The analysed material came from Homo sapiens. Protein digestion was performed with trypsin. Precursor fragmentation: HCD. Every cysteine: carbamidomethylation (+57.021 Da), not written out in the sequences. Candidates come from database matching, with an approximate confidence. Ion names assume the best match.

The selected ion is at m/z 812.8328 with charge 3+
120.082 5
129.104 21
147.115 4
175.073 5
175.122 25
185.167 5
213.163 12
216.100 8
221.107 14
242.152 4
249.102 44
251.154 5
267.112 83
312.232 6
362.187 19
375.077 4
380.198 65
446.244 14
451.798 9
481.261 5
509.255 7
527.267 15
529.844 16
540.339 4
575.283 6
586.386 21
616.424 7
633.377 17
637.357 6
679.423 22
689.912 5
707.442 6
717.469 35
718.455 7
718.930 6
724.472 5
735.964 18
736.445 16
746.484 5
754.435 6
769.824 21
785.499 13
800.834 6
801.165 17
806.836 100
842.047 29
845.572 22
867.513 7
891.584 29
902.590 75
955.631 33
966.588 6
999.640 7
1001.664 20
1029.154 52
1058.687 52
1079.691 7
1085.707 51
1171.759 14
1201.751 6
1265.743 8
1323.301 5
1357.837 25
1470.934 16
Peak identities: y1 at 175.12; y5 at 616.42; y6 at 717.47; y7 at 845.57; y8 at 902.59; y8^2 at 451.80; y9 at 1001.66; y10 at 1058.69; y10^2 at 529.84; y11 at 1171.76; y11^2 at 586.39; y13 at 1357.84; y13^2 at 679.42; y14 at 1470.93; y14^2 at 735.96; y15^2 at 785.50; y16^2 at 842.05; y17^2 at 891.58; y18^2 at 955.63; y19^2 at 1029.15; y20^2 at 1085.71; y21^3 at 769.82; b2 at 267.11; b3 at 380.20; b4 at 527.27; b6 at 754.44; b7 at 867.51; b8 at 966.59; b9 at 1079.69; b9^2 at 540.34; b11 at 1265.74; b11^2 at 633.38; b12^2 at 689.91; b2-H2O at 249.10; b3-H2O at 362.19; b4-H2O at 509.26; b5-H2O at 637.36; p-H2O^3 at 806.84; int(VL-CO) at 185.17; int(VL) at 213.16; int(HL) at 251.15; int(VLV) at 312.23; imm F at 120.08
Top hit: EHLFKVLVIGELGVGKTSIIKR
Reliability: near certain, 99%
Alternatives: none close
Mods: none; Molecular formula: C113H194N30O29; Theoretical neutral mass: 2435.4628 Da; Protein: Ras-related protein Rab-32 (RAB32, Q13637); Protein's organism: Homo sapiens; Observed mass: 2435.477 Da; Order not shown by the fragments: G10-E11, S18-K21